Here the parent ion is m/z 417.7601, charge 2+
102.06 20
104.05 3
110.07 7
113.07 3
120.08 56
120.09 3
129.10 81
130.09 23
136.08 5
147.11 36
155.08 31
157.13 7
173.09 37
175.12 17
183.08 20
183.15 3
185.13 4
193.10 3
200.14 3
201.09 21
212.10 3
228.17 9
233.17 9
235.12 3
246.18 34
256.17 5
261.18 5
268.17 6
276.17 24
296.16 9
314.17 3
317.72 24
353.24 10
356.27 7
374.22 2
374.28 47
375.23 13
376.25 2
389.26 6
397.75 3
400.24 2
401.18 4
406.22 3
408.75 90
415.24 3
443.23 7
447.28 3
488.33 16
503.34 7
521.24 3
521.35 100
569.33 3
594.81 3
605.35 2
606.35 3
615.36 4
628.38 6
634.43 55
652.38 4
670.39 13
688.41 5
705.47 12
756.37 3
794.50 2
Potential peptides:
1) EALFKVK, probability 0.99
Modified residues: none | Elemental formula: C40H67N9O10 | Calculated monoisotopic mass: 833.5011 Da | Mass error: +5.5 ppm | Explained intensity: 82% | Bonds covered: 6 of 6 | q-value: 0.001 | Protein match: Trigger factor (tig, A0A8S0Y1G2) | Position in protein: 232-238 | Taxon: Acididesulfobacillus acetoxydans | Precursor neutral mass: 833.506 Da
Peak identities:
102.06 20 a1
104.05 3 ?
110.07 7 ?
113.07 3 ?
120.08 56 imm. F
120.09 3 ?
129.10 81 y1-H2O
130.09 23 y1-NH3
136.08 5 ?
147.11 36 y1
155.08 31 ?
157.13 7 int(AL-CO)
173.09 37 a2
175.12 17 ?
183.08 20 b2-H2O
183.15 3 ?
185.13 4 int(AL)
193.10 3 ?
200.14 3 ?
201.09 21 b2
212.10 3 ?
228.17 9 y2-H2O
233.17 9 ?
235.12 3 ?
246.18 34 y2
256.17 5 ?
261.18 5 y4^2
268.17 6 ?
276.17 24 int(FK)
296.16 9 b3-H2O
314.17 3 b3
317.72 24 y5^2
353.24 10 y6^2
356.27 7 y3-H2O
374.22 2 ?
374.28 47 y3
375.23 13 ?
376.25 2 ?
389.26 6 int(LFK)
397.75 3 ?
400.24 2 ?
401.18 4 ?
406.22 3 ?
408.75 90 p-H2O^2
415.24 3 ?
443.23 7 b4-H2O
447.28 3 ?
488.33 16 int(LFKV)
503.34 7 y4-H2O
521.24 3 ?
521.35 100 y4
569.33 3 ?
594.81 3 ?
605.35 2 ?
606.35 3 ?
615.36 4 ?
628.38 6 ?
634.43 55 y5
652.38 4 ?
670.39 13 b6-H2O
688.41 5 b6
705.47 12 y6
756.37 3 ?
794.50 2 ?

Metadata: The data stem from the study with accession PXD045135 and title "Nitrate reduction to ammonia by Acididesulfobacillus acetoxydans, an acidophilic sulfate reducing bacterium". Organism of origin: Acididesulfobacillus acetoxydans. The sample: strain: DSM 29876; material: cells; medium: anoxic basal medium with glycerol and yeast extract; time: mid-exponential phase; treatment: nitrate as electron acceptor (20 mM nitrate). Peptides were generated by digestion with trypsin. The fragmentation method was HCD, and the measurements were made on Orbitrap Exploris 480.